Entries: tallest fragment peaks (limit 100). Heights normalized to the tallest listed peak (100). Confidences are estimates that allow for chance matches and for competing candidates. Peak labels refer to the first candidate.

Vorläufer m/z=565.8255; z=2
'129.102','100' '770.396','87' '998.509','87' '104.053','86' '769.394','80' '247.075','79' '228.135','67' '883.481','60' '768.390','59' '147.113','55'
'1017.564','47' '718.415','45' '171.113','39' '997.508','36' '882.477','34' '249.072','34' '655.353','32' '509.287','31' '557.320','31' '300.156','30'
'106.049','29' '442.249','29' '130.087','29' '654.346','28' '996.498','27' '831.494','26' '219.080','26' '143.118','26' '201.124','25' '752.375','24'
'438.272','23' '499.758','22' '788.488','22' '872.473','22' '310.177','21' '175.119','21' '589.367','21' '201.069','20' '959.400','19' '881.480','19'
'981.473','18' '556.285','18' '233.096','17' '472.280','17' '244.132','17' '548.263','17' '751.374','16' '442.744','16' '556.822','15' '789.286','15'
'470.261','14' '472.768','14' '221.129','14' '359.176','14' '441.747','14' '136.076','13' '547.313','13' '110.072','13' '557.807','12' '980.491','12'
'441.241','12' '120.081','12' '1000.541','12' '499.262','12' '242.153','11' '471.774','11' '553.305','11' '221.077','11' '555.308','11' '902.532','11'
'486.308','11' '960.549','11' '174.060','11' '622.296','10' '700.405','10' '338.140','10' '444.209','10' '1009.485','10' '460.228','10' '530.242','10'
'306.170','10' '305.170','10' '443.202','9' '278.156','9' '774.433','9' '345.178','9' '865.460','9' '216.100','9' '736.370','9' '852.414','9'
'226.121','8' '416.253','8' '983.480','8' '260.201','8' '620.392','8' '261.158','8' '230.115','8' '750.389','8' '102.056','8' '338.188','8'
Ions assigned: 102.056 -> Imm-E | 129.102 -> y1-H2O | 130.087 -> y1-NH3 | 143.118 -> a2 | 147.113 -> y1 | 171.113 -> b2 | 244.132 -> y2-NH3 | 261.158 -> y2 | 300.156 -> b3 | 345.178 -> int ESK | 416.253 -> y7²⁺ | 471.774 -> y8-H2O²⁺ | 509.287 -> y9²⁺ | 556.822 -> precursor-H2O²⁺ | 557.320 -> precursor-NH3²⁺ | 589.367 -> y5 | 700.405 -> y6-H2O | 718.415 -> y6 | 831.494 -> y7 | 960.549 -> y8 | 1000.541 -> y9-NH3 | 1017.564 -> y9
Proposed peptide: IGEIESKLNK 50%; alternatively LGEIESKLNK 50%
Precursor neutral mass: 1129.636 Da
Probably mixed in: MDINTDKYK/2 at m/z 564.28, with 247.075 -> b2 | 310.177 -> y2 | 438.272 -> y3 | 553.305 -> y4 | 654.346 -> y5 | 768.390 -> y6 | 881.480 -> y7

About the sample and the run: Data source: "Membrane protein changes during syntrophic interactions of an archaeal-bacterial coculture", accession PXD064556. The study's record names Nitratidesulfovibrio vulgaris str. Hildenborough and Methanococcus maripaludis S2. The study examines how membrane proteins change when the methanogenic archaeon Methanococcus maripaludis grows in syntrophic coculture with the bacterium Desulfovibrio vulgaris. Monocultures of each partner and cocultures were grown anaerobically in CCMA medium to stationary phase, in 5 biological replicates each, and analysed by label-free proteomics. For digestion, trypsin was used. The fragmentation method was HCD, and the measurements were made on Orbitrap Exploris 480.